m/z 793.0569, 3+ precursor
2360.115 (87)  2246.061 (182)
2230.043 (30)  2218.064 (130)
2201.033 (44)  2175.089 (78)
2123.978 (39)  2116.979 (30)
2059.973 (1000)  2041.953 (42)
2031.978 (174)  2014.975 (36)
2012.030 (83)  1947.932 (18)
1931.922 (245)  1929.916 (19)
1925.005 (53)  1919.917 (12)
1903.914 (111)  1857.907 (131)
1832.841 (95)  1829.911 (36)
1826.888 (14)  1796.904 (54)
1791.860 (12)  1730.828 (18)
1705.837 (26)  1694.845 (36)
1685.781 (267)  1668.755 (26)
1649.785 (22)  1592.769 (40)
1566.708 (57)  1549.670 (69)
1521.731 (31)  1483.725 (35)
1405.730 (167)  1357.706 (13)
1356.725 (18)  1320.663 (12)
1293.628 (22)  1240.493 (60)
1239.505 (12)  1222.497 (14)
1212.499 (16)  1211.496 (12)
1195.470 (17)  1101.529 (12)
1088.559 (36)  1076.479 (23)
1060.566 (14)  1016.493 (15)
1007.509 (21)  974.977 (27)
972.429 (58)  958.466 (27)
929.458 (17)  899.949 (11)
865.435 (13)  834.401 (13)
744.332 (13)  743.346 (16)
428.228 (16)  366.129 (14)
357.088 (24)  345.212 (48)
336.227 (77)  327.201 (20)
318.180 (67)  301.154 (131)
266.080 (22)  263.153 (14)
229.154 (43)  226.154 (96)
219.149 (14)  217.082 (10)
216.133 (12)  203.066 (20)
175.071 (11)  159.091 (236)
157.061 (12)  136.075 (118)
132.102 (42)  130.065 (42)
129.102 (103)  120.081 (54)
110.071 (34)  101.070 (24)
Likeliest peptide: SDYSKYLDSRRAQDFVQWL
Confidence: 0.99
Could also be: none in contention
Molecular formula: C107H157N29O33
Theoretical neutral mass: 2376.1499 Da
Mass error: -0.4 ppm
Backbone bonds with an ion: 10 of 18
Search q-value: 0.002
Marked peaks: imm(Q) 101.07, imm(F) 120.08, y1 132.10, imm(Y) 136.08, imm(W) 159.09, a2 175.07, b2 203.07, int. SK 216.13, y2 318.18, b3 366.13, y3-18 428.23, b8 972.43, y11 1405.73, b14-17 1668.76, b14 1685.78, y14 1796.90, b15 1832.84, a16 1903.91, y15 1925.01, b16 1931.92, y16 2012.03, a17 2031.98, b17-18 2041.95, b17 2059.97, y17 2175.09, a18 2218.06, b18 2246.06

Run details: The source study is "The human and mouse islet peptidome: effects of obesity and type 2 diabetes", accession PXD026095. Species in the dataset: Homo sapiens and Mus musculus. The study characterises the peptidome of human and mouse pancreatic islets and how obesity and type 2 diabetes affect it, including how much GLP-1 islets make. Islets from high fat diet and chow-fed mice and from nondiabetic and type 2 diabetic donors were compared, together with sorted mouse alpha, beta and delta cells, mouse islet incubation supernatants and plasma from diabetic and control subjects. The analysis was done without digesting the sample with a protease. MS/MS acquired on Q Exactive.